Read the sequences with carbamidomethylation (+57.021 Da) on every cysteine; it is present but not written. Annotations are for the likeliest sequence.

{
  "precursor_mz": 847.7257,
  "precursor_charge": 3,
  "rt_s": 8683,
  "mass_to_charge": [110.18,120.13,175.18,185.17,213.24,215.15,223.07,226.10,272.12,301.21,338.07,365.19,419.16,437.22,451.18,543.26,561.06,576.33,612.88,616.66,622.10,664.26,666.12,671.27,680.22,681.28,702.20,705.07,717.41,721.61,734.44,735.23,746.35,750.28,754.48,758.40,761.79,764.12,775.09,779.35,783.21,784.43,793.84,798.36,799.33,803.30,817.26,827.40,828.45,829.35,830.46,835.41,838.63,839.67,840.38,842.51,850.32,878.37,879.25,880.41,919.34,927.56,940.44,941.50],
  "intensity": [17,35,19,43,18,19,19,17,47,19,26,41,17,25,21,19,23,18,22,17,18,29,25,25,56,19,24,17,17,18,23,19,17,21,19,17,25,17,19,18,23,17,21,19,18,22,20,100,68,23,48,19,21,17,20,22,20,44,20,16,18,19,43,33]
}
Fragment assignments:
  175.18 y1
  338.07 y2
  451.18 y3
  226.10 y3++
  680.22 y5
  827.40 y6
  940.44 y7
  365.19 b3
  223.07 a2
  120.13 imm(F)
  681.28 y5 isotope
  828.45 y6 isotope
  941.50 y7 isotope
Peptide candidates:
#1 SYNICFELEDSNEIFTQLYR (0.90)
Molecular formula: C113H165N27O38S
Calculated monoisotopic mass: 2540.1530 Da
Mass error: +0.9 ppm
Intensity explained: 31%
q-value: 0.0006
Source protein: Sister chromatid cohesion protein PDS5 homolog B (Pds5b, Q4VA53)
Position in protein: 140-159
Organism: Mus musculus

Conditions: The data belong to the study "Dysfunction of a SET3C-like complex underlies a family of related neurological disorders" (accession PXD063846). Origin (species): Mus musculus. Recorded for this sample: material: cells; treatment: bait: wild-type EGFP-ANKRD11. The digest was prepared with trypsin. The fragments were produced by HCD. Fragments were measured at unit resolution, so match them within 0.5 m/z.